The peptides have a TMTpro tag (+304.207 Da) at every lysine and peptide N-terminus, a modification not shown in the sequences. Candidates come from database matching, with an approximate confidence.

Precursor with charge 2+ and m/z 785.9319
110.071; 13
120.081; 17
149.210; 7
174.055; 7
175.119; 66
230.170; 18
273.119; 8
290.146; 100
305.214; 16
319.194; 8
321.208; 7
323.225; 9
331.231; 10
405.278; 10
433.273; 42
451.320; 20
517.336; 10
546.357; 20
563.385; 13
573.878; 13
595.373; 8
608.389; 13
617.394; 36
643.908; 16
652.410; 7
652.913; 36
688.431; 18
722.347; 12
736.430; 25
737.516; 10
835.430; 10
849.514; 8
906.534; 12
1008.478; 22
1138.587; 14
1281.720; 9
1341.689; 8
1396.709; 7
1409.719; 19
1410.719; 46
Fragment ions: 175.119 y_1+ +R; 290.146 y_2+ +D; 722.347 y_6+; 835.430 y_7+ +L; 1138.587 y_9+ +IW[+3.9949]; 433.273 b_1+ +Q; 546.357 b_2+ +I; 736.430 b_3+ +W[+3.9949]; 849.514 b_4+ +L; 906.534 b_5+ +G; 1281.720 b_8+ +LFD; 273.119 y_2-NH3+; 1008.478 y_8-NH3+; 405.278 a_1+; 120.081 Imm-F; 305.214 tag ion
Best hit: QIW[+3.9949]LGLFDDR, 0.90
Modifications: oxidation to kynurenine on W3
Molecular formula: C66[13C]7H112N16[15N]2O20
Calculated monoisotopic mass: 1569.8476 Da
Mass error: +1.1 ppm
Explained intensity: 52%
Backbone bonds with an ion: 7 of 9
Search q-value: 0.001
Protein match: Arf-GAP domain and FG repeat-containing protein 1 (Agfg1, Q8K2K6)
Taxon: Mus musculus
Stretches of unproven order: L6-D8

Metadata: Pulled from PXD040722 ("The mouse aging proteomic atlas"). Sample organism: Mus musculus. The sample: strain: C57BL/6J; genotype: wild type; mixed in run: ages 6, 15, 24 and 30 months. The protein sample was treated with trypsin for digestion. Mass spectrometer: Orbitrap Fusion Lumos.